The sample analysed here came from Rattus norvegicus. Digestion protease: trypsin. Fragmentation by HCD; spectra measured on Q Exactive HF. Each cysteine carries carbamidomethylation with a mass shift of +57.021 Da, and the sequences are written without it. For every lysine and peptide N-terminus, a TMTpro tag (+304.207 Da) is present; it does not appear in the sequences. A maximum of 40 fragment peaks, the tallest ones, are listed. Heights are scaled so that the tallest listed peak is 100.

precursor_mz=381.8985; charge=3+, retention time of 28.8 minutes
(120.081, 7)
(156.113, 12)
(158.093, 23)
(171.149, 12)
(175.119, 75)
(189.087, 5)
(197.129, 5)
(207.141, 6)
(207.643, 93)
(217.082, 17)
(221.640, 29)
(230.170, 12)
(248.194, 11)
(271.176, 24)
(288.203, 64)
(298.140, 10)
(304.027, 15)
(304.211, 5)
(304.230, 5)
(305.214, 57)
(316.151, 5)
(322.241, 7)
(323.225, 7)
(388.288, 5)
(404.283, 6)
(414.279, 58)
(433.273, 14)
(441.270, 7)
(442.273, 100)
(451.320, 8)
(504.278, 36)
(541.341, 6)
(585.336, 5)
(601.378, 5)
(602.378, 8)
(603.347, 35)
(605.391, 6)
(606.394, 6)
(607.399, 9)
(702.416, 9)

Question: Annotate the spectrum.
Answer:
mz,ion
158.093,y(1)-NH3
175.119,y(1)
189.087,int(SE-CO)
217.082,int(SE)
221.640,b(1)^2+
271.176,b(2)^2+
288.203,y(2)
298.140,int(VSE-H2O)
305.214,cleaved tag
316.151,int(VSE)
414.279,a(1)
442.273,b(1)
504.278,y(4)
541.341,b(2)
585.336,y(5)-H2O
603.347,y(5)
702.416,y(6)

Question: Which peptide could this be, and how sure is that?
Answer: {"HVVSEIR": 0.98}

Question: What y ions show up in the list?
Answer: y1, y2, y4, y5 and y6.

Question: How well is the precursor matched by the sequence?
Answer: The calculated m/z is 381.8984, so the error is +0.4 ppm.

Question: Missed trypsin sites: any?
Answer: It has none.